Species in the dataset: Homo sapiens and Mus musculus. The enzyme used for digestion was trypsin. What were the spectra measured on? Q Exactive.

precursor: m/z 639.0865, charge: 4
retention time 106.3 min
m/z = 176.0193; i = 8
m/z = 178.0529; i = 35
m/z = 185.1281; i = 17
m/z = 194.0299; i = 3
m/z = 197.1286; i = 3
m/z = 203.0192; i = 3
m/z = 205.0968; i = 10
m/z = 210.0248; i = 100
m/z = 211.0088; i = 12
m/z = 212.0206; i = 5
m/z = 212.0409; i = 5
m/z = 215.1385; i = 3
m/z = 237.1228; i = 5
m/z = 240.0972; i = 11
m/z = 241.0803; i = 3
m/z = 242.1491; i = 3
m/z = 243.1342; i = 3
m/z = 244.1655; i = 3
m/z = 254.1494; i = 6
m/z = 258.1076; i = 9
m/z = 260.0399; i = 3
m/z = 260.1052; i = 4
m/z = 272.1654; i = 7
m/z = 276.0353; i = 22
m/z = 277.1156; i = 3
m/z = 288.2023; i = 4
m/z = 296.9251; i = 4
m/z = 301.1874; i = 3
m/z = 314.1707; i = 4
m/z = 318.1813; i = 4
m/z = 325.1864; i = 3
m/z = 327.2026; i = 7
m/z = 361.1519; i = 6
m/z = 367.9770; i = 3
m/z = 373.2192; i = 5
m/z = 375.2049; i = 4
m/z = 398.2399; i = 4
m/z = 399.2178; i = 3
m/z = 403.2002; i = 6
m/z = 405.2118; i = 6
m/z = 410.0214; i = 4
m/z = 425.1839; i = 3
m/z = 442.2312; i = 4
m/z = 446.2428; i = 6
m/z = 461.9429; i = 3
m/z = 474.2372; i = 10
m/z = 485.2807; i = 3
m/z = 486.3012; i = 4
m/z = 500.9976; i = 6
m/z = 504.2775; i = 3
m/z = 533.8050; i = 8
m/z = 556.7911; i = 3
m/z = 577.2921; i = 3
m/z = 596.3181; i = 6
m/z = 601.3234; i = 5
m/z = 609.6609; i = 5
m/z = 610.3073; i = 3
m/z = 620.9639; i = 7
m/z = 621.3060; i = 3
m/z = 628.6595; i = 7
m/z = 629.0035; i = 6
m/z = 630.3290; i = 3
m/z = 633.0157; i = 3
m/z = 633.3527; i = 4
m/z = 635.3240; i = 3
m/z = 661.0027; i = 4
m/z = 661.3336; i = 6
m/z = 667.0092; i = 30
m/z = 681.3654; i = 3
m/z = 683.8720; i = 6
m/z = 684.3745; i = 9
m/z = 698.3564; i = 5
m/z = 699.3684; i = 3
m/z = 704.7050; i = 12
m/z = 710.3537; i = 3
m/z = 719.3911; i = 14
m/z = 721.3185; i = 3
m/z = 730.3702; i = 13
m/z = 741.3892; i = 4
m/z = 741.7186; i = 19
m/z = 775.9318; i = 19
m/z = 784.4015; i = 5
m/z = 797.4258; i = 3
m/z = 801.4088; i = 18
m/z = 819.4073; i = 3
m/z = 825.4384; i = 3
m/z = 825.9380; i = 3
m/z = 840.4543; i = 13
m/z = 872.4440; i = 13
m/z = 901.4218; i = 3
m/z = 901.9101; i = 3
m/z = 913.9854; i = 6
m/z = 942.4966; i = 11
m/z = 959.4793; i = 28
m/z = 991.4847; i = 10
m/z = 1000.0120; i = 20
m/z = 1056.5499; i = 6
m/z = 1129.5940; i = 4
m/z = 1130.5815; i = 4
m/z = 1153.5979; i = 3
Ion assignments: {"185.1281": "b2", "242.1491": "int(LAG)", "314.1707": "b3", "399.2178": "y7++", "405.2118": "y3", "442.2312": "b4", "504.2775": "y4", "609.6609": "y16+++", "667.0092": "y18+++", "683.8720": "y12++", "684.3745": "y12++ M+1", "698.3564": "y6", "704.7050": "y19+++", "719.3911": "y13++", "775.9318": "y14++", "797.4258": "y7", "840.4543": "y15++", "913.9854": "y16++", "942.4966": "y17++", "1000.0120": "y18++"}
Putative IDs: {"ALEQLN[Deamidated]GFELAGRPMKVGHVTER": "confident"}
Mods: deamidation on N6
Formula: C111H181N33O34S
Intensity explained: 25%
Observed mass: 2552.317 Da
Stretches of unproven order: A1-L2, G12-K16, G18-H19, T21-R23